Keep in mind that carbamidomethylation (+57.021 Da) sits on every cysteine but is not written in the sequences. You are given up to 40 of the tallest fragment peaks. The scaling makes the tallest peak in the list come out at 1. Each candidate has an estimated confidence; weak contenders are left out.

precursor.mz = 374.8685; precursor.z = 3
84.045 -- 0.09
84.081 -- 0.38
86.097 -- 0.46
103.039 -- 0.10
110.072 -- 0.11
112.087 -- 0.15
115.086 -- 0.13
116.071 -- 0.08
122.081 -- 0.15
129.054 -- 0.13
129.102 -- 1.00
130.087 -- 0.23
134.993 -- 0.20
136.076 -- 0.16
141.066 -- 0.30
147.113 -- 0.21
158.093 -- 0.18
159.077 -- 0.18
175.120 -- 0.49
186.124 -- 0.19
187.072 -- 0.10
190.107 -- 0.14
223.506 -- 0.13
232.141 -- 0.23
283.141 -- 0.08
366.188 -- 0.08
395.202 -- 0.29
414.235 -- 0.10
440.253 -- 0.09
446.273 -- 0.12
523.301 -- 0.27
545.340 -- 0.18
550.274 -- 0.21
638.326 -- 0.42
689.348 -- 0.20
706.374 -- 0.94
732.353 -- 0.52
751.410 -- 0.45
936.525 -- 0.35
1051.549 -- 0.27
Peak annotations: 84.081 [immonium K-NH3] | 86.097 [immonium L/I] | 112.087 [immonium R-NH3] | 136.076 [immonium Y] | 158.093 [y1-NH3] | 159.077 [a2] | 175.120 [y1] | 187.072 [b2] | 232.141 [y2] | 395.202 [y3] | 414.235 [int. DGKL] | 440.253 [y7^2] | 523.301 [y4] | 638.326 [y5] | 751.410 [y6] | 936.525 [y8] | 1051.549 [y9]
Possible identities: {"ADGKLDKYGR": 0.99}
Precursor error: +0.7 ppm | Share of listed intensity explained: 45% | Bond coverage: 9 of 9 | Protein: H/ACA ribonucleoprotein complex subunit CBF5 (CBF5, P33322) | Species: Saccharomyces cerevisiae | Observed mass: 1121.584 Da | Order not shown by the fragments: none

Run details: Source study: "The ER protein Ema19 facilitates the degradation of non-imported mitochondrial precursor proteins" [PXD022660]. The study covers Chlamydomonas reinhardtii and Saccharomyces cerevisiae. Recorded for this sample: material: cell lysate; medium: full medium with 2% glucose; extract: GFP-Trap co-immunoprecipitation, on-bead tryptic digest. The proteins were cleaved with trypsin. Instrument: Q Exactive HF. Processing: isotope clusters collapsed and converted to charge 1; other peaks left as measured.